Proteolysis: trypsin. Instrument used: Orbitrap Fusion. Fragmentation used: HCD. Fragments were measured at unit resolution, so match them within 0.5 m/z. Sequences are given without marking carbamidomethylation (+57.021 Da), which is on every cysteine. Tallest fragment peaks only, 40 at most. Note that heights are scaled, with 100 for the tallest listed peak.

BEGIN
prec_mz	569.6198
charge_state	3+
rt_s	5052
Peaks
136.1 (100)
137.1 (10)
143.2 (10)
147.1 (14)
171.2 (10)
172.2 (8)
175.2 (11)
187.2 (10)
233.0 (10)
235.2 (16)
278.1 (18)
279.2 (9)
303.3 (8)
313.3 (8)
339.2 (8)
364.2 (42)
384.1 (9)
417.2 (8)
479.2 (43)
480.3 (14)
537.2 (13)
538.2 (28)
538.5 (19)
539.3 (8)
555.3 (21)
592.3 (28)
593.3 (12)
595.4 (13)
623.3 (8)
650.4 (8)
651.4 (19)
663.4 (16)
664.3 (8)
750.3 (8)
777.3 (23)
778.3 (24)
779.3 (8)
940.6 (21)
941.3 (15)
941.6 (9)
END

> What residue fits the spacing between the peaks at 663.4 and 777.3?
The spacing comes out at 113.9. That corresponds to asparagine (N), residue mass 114.0.

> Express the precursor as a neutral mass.
Evaluating 3 × (m/z − 1.00728) gives 1705.838 Da.

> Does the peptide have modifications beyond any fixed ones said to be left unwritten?
No reportable modification.

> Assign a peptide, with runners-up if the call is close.
QALANGIVYNAIDGCK (high)

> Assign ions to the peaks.
136.1 (imm(Y)), 147.1 (y1+), 313.3 (b3+), 364.2 (y3+), 384.1 (b4+ or b8++), 479.2 (y4+), 537.2 (b6-H2O+), 555.3 (b6+), 592.3 (y5+), 593.3 (y5+ isotope), 650.4 (b7-H2O+), 651.4 (b7-NH3+), 663.4 (y6+), 664.3 (y6+ isotope), 777.3 (y7+), 940.6 (y8+)

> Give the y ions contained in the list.
y1, y3, y4, y5, y6, y7 and y8.

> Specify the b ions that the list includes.
b3 and b6.

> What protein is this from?
Nucleoside-diphosphate kinase (AB1Y20_013853, A0AB34IGK2), residues 323 to 338.

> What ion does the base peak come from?
At m/z 136.1 the ion is imm(Y), which denotes the immonium ion of tyrosine.